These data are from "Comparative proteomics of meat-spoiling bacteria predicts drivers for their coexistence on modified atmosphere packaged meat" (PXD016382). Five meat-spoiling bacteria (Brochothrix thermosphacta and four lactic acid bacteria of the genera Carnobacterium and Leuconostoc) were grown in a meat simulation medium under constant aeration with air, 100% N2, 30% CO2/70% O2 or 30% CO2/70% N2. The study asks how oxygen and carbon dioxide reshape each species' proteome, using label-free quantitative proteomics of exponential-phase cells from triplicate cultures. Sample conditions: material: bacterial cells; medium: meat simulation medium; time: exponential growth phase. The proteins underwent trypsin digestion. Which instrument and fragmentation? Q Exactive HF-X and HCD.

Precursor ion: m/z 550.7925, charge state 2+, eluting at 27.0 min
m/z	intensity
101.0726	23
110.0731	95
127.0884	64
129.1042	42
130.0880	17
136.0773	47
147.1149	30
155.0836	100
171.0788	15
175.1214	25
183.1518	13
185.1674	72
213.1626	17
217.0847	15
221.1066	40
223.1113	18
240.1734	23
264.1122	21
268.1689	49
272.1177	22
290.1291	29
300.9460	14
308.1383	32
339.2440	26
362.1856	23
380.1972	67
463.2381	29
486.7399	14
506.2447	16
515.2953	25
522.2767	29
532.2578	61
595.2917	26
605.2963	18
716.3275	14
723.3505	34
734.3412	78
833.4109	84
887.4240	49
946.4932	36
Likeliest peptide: GPLVEQNSEK
Estimated confidence: secure
Alternatives: none
Mods: none | Molecular formula: C46H77N13O18 | Calculated monoisotopic mass: 1099.5510 Da | Precursor error: +17.7 ppm | Matched intensity: 42% | From protein: DUF4176 domain-containing protein (CKN69_01105, A0A7Z8D1M2) | Location: 26-35 | Protein's organism: Carnobacterium divergens
Peak assignments:
| m/z | ion |
|---|---|
| 101.07 | imm Q |
| 127.09 | a2 |
| 129.10 | y1-H2O |
| 130.09 | y1-NH3 |
| 147.11 | y1 |
| 155.08 | b2 |
| 240.17 | a3 |
| 268.17 | b3 |
| 522.28 | y9²⁺ |
| 605.30 | y5 |
| 716.33 | y6-H2O |
| 734.34 | y6 |
| 833.41 | y7 |
| 946.49 | y8 |